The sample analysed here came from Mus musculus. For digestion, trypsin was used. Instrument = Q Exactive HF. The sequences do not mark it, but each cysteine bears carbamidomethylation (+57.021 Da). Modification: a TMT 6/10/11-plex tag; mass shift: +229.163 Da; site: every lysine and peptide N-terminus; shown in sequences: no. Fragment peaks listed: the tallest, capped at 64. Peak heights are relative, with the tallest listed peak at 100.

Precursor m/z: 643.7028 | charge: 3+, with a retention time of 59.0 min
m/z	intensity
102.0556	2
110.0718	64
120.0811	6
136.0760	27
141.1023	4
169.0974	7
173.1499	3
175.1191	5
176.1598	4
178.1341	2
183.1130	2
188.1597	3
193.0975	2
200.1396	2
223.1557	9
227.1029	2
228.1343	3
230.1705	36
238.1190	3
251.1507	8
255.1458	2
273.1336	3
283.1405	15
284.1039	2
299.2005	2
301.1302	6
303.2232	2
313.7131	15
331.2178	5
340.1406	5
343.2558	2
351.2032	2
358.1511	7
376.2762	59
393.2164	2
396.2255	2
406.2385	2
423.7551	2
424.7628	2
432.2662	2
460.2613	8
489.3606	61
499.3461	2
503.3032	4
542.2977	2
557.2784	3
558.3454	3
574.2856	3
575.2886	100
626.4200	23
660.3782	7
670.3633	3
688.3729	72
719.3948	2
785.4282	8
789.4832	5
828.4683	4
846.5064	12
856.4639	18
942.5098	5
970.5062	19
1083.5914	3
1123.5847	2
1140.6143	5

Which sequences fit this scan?
1) TEDLPANLGYHLK | secure

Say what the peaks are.
575.2886 -> b3 | 688.3729 -> b4 | 110.0718 -> imm. H | 489.3606 -> y2 | 376.2762 -> y1 | 230.1705 -> whole tag | 136.0760 -> imm. Y | 626.4200 -> y3 | 970.5062 -> b7 | 856.4639 -> b6 | 283.1405 -> internal-PAN | 313.7131 -> y3++ | 846.5064 -> y5 | 223.1557 -> internal-HL-CO | 460.2613 -> b2 | 785.4282 -> b5 | 251.1507 -> internal-HL | 660.3782 -> a4 | 169.0974 -> internal-PA | 358.1511 -> internal-GYH | 301.1302 -> internal-YH | 1140.6143 -> b9 | 789.4832 -> y4 | 942.5098 -> a7 | 331.2178 -> b1 | 828.4683 -> a6 | 141.1023 -> internal-PA-CO | 670.3633 -> b4-H2O | 1083.5914 -> b8 | 557.2784 -> b3-H2O | 228.1343 -> internal-NL | 273.1336 -> internal-YH-CO | 200.1396 -> internal-NL-CO | 102.0556 -> imm. E | 1123.5847 -> b9-NH3 | 423.7551 -> y5++ | 303.2232 -> a1 | 432.2662 -> a2 | 396.2255 -> internal-LPAN

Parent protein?
AMP deaminase 1 (Ampd1, Q3V1D3), residues 195 to 207.

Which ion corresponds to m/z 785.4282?
The m/z 785.4282 peak is b5, meaning the first 5 residues (TEDLP), charge 1+.

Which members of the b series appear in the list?
b1, b2, b3, b4, b5, b6, b7, b8 and b9.